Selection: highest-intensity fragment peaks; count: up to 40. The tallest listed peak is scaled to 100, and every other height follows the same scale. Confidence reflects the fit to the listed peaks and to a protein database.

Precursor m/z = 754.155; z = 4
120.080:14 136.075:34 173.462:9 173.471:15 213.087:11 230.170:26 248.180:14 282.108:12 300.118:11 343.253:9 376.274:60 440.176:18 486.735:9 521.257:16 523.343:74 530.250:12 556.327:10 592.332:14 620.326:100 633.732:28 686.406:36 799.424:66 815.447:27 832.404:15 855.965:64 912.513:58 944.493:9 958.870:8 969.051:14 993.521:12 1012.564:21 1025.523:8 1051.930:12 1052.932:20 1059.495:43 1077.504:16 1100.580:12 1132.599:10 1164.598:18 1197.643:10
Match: (tmt)-GM(ox)SVPDSASLLLGRPLTEEEYFK(tmt)
Est. probability: 0.99
Chemical formula: C129[13C]8H219N29[15N]2O42S
Theoretical neutral mass: 3012.5884 Da
Intensity explained: 80%
From protein: Putative farnesyl pyrophosphate protein (CTHT_0028580, G0S7R8)
Position in protein: 54-76
Stretches of unproven order: G1-S3, P5-D6, S7-A8, G13-E18
Marked peaks: 120.08 = immonium F | 136.08 = immonium Y | 213.09 = PD internal | 230.17 = cleaved tag | 282.11 = PDS-H2O internal | 300.12 = PDS internal | 376.27 = y1 | 521.26 = b3 | 523.34 = y2 | 556.33 = b4-CH4SO | 592.33 = a4 | 620.33 = b4 | 686.41 = y3 | 799.42 = y11++ | 815.45 = y4 | 832.40 = b6 | 855.97 = y12++ | 912.51 = y13++ | 944.49 = y5 | 969.05 = y14++ | 1012.56 = y15++ | 1059.50 = b9-H2O | 1077.50 = b9 | 1164.60 = b20++ | 1197.64 = y19++

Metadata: Sample source (organism): Thermochaetoides thermophila. Recorded for this sample: strain: CGMCC 3.17990; material: mycelium; medium: CCM medium; time: 3 days growth; temperature: 30, 50 and 55 °C mixed in one TMT set; fraction: 6. The sample was digested using trypsin. MS2 spectra: HCD, acquired on Q Exactive Plus.